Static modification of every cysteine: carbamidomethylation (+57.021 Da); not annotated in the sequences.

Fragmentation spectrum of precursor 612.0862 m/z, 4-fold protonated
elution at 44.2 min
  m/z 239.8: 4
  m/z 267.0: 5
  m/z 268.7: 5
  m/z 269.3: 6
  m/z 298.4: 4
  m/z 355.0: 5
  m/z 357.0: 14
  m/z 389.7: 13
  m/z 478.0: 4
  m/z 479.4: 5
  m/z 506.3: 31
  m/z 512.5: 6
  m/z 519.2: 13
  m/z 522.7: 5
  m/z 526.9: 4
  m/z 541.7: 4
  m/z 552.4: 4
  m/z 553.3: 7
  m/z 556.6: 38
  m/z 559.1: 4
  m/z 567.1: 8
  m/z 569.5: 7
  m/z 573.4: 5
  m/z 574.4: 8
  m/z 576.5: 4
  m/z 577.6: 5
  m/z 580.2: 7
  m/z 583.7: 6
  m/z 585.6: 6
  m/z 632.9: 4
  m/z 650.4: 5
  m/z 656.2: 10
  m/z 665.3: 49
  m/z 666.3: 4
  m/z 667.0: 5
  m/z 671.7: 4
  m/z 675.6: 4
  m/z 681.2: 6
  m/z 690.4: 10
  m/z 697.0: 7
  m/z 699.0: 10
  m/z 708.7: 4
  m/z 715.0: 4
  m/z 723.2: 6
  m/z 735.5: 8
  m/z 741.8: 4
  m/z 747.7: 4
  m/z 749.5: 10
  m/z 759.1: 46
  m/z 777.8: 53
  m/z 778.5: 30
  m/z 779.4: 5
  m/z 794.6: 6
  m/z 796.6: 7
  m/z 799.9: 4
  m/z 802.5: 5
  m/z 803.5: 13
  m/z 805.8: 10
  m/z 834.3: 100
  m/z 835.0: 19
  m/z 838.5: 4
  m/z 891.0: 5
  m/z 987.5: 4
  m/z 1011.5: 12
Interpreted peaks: 479.4 [y5] | 665.3 [y7 +GE] | 778.5 [y8 +I] | 389.7 [y8²⁺] | 735.5 [y20³⁺] | 759.1 [y21³⁺ +A] | 987.5 [b9] | 777.8 [b14²⁺] | 519.2 [b14³⁺] | 834.3 [b15²⁺ +L] | 891.0 [b16²⁺ +I] | 666.3 [y7 13C]
Match: GIAFEDVRVPKENVLIGEGAGFK
How sure: 0.99
Formula: C111H177N29O33
Explained intensity: 46%
Bond coverage: 7 of 22
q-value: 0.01
From protein: Medium-chain specific acyl-CoA dehydrogenase, mitochondrial (Acadm, P45952)
Position in protein: 249-271
Protein's organism: Mus musculus
Neutral mass: 2444.316 Da
Residues the ladder does not order: G1-I2, F4-V9, P10-V14, G17-E18, G19-K23

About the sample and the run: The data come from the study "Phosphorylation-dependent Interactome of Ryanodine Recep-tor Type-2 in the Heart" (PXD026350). Derived from Mus musculus. Sample conditions: material: heart ventricle lysate. Proteins were proteolysed with trypsin. The measurements used LTQ Orbitrap Discovery as the mass spectrometer and CID for fragmentation. The fragment scans are low resolution (about ±0.5 m/z).